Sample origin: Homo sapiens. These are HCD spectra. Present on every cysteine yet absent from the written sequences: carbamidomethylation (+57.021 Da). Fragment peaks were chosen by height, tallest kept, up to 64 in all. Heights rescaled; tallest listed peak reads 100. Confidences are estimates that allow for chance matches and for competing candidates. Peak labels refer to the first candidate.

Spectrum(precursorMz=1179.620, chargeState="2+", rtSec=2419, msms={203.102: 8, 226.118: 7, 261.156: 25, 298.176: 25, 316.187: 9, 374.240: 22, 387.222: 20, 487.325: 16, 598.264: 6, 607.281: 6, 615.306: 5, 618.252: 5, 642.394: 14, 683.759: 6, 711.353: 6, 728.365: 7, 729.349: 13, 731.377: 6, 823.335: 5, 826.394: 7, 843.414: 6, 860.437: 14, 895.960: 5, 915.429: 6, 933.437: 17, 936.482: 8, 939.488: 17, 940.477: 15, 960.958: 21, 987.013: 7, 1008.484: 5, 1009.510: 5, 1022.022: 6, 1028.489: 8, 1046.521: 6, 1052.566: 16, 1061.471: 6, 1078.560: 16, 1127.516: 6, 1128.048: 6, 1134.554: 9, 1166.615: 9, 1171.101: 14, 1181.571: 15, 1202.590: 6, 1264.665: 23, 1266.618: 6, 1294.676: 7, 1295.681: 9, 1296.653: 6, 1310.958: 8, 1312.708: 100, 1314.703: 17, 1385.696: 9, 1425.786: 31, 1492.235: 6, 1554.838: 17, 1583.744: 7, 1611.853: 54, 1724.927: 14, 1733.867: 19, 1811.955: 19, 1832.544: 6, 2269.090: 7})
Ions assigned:
| m/z | ion |
|---|---|
| 1312.708 | y_11+ |
| 1611.853 | y_14+ |
| 1425.786 | y_12+ |
| 261.156 | y_2+ |
| 298.176 | b_3-H2O+ |
| 374.240 | y_3+ |
| 387.222 | b_4+ |
| 1811.955 | y_16+ |
| 933.437 | b_9+ |
| 1554.838 | y_13+ |
| 1078.560 | y_19++ |
| 487.325 | y_4+ |
| 1171.101 | p-NH3++ |
| 860.437 | y_7+ |
| 1724.927 | y_15+ |
| 729.349 | b_7-H2O+ |
| 316.187 | b_3+ |
| 1295.681 | y_11-NH3+ |
| 203.102 | b_2+ |
| 1028.489 | b_10-H2O+ |
| 1294.676 | y_11-H2O+ |
| 1022.022 | y_18++ |
| 915.429 | b_9-H2O+ |
| 1046.521 | b_10+ |
| 843.414 | y_7-NH3+ |
Potential peptides:
1) TTIACSLGELPNLKEEDILNK | 0.99
Formula: C101H172N26O36S; Share of listed intensity explained: 58%; Cleavages seen: 13 of 20; Source protein: HAUS augmin-like complex subunit 6 (HAUS6, Q7Z4H7); Residues: 922-942; Neutral mass: 2357.225 Da; Stretches of unproven order: P11-K14, E15-D17, N20-K21